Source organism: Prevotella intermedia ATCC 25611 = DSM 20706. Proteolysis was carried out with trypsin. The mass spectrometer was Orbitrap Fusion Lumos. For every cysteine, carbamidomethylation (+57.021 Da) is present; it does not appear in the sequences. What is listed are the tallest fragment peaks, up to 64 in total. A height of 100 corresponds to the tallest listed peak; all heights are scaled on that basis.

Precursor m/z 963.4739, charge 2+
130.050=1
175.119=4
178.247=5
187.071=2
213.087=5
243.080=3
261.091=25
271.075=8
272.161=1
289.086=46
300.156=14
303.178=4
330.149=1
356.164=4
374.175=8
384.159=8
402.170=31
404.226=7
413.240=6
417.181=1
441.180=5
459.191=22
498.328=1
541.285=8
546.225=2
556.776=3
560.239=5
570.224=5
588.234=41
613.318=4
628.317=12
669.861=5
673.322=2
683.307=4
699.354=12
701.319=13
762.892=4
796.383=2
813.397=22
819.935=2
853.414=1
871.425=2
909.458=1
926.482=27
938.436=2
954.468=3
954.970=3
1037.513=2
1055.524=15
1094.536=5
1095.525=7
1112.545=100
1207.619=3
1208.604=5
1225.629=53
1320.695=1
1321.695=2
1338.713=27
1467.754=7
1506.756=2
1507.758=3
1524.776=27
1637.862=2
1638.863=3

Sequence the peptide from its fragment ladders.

The precursor ion (m/z 963.4739, charge 2+) has a neutral mass of 1924.933 Da.

y ladder from the C-terminus, baseline water + proton = 19.018:
y1 175.119: +156.101 = R
y(n) 303.178: +128.059 = a gap that fits Q, or A + G (order open)
y(n) 404.226: +101.048 = T
y(n) 541.285: +137.059 = H
y(n) 628.317: +87.032 = S
y(n) 699.354: +71.037 = A
y(n) 813.397: +114.043 = N
y(n) 926.482: +113.085 = L/I
y(n) 1055.524: +129.042 = E
y(n) 1112.545: +57.021 = G
y(n) 1225.629: +113.084 = L/I
y(n) 1338.713: +113.084 = L/I
y(n) 1467.754: +129.041 = E
y(n) 1524.776: +57.022 = G
y(n) 1637.862: +113.086 = L/I
From: last y ion; to: whole peptide (MH+); difference: 288.08 = a gap that fits C(+57.02) + Q (order open)

Start at 1.007 (a proton) and follow the b series from the N-terminus:
b2 289.086: +288.079 = a gap that fits C(+57.02) + Q (order open)
b3 402.170: +113.084 = L/I
b4 459.191: +57.021 = G
b5 588.234: +129.043 = E
b6 701.319: +113.085 = L/I
b8 871.425: +170.106 = a gap that fits A + V, or G + L/I (order open)

What the steps support is [gap 288.079]LGELLGELNASHT[gap 128.059]R; they leave the rest open. I and L are not distinguished.

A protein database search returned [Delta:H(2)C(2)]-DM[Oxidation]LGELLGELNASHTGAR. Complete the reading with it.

The gap of 288.079 is [Delta:H(2)C(2)]-DM[Oxidation], calculated 288.078.
The gap of 128.059 is GA, calculated 128.059.
The whole peptide comes to 1924.931 Da, against 1924.933 measured.

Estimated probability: 85%
Explained peaks: 175.119 (y1), 303.178 (y3), 404.226 (y4), 541.285 (y5), 628.317 (y6), 699.354 (y7), 813.397 (y8), 926.482 (y9), 1055.524 (y10), 1112.545 (y11), 556.776 (y11^2), 1225.629 (y12), 613.318 (y12^2), 1338.713 (y13), 669.861 (y13^2), 1467.754 (y14), 1524.776 (y15), 762.892 (y15^2), 1637.862 (y16), 289.086 (b2), 402.170 (b3), 459.191 (b4), 588.234 (b5), 701.319 (b6), 871.425 (b8), 909.458 (y9-NH3), 1037.513 (y10-H2O), 1094.536 (y11-H2O), 1207.619 (y12-H2O), 1208.604 (y12-NH3), 1320.695 (y13-H2O), 1321.695 (y13-NH3), 1506.756 (y15-H2O), 1507.758 (y15-NH3), 271.075 (b2-H2O), 384.159 (b3-H2O), 441.180 (b4-H2O), 570.224 (b5-H2O), 683.307 (b6-H2O), 853.414 (b8-H2O), 261.091 (a2), 374.175 (a3), 560.239 (a5), 673.322 (a6), 954.468 (p-H2O^2), 954.970 (p-NH3^2), 187.071 (internal GE), 300.156 (internal LGE), 413.240 (internal LGEL), 1638.863 (y16 13C)